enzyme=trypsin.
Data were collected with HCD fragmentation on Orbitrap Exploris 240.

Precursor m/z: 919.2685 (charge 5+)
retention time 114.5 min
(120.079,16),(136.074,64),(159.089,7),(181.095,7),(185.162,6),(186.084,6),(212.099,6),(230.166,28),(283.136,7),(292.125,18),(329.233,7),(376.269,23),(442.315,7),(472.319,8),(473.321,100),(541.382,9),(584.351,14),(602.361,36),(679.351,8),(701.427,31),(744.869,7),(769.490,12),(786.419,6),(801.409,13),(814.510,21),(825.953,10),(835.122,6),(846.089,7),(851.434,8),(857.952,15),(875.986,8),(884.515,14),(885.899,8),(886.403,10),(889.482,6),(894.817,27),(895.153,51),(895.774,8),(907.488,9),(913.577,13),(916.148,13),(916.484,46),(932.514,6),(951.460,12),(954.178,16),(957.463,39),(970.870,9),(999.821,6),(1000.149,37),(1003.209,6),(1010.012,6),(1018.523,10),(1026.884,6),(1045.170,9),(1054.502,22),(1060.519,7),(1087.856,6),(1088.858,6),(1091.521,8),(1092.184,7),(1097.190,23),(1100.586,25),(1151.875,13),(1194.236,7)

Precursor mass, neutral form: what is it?
Applying (m/z − 1.00728) × 5 yields 4591.306 Da.

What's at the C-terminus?
Lysine, K.

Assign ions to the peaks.
mz,ion
376.27,y1 +K(tmt)
473.32,y2 +P
602.36,y3 +E
701.43,y4 +V
814.51,y5 +L
913.58,y6 +V
329.23,b1 +(tmt)-V
442.32,b2 +L
541.38,b3 +V
769.49,b5 +LD
884.52,b6 +D
1100.59,b8 +TN(deam)
1018.52,b15^2
679.35,b15^3
957.46,b22^3
1000.15,b23^3 +Q
1054.50,b24^3 +Y
1097.19,b25^3 +Q
1194.24,b27^3 +YQ
584.35,y3-H2O
1010.01,b15-NH3^2
292.13,int. QY
120.08,imm. F
136.07,imm. Y
230.17,whole tag

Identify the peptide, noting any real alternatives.
(tmt)-VLVLDDTN(deam)HERERLDQLFEMADQYQYQVVLVEPK(tmt), highly likely

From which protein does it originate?
2',3'-cyclic-nucleotide 3'-phosphodiesterase (Cnp, P16330), residues 117 to 150.